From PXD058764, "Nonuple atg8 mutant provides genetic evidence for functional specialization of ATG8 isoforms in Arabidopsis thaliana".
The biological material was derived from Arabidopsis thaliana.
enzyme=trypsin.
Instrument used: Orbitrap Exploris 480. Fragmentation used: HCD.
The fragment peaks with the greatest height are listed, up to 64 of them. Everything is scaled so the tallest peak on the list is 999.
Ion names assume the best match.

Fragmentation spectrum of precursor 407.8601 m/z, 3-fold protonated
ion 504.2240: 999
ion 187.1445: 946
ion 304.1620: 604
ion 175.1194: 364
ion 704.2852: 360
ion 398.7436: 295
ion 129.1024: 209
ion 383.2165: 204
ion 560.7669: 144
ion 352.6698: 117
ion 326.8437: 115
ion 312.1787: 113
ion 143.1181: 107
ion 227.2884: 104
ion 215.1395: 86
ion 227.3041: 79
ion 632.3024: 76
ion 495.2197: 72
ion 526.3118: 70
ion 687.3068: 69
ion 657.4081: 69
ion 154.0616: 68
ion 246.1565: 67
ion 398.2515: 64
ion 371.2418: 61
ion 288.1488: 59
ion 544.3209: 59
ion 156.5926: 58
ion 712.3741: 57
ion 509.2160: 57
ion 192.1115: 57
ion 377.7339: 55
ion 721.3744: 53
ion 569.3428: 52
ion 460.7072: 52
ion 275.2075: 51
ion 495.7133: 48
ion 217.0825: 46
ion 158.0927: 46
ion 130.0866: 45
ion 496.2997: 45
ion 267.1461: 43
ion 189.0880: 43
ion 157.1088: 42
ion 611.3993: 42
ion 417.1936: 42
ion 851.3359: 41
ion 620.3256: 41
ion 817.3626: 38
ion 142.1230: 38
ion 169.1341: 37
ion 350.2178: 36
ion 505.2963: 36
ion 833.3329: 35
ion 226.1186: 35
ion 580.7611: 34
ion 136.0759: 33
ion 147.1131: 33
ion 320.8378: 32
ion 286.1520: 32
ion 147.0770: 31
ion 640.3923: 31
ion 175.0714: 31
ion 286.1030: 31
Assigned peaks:
- 147.0770: internal-SS-CO
- 157.1088: y1-H2O
- 158.0927: y1-NH3
- 175.0714: internal-SS
- 175.1194: y1
- 187.1445: a2
- 189.0880: internal-SE-CO
- 215.1395: b2
- 217.0825: internal-SE
- 286.1520: y2-H2O
- 288.1488: y4++
- 304.1620: y2
- 352.6698: y5++
- 417.1936: y6++
- 460.7072: y7++
- 495.2197: y8-H2O++
- 495.7133: y8-NH3++
- 504.2240: y8++
- 560.7669: y9++
- 687.3068: y5-NH3
Proposed sequence: TLSSEERDER (confidence 99%)
Monoisotopic mass: 1220.5633 Da; Cleavages seen: 8 of 9; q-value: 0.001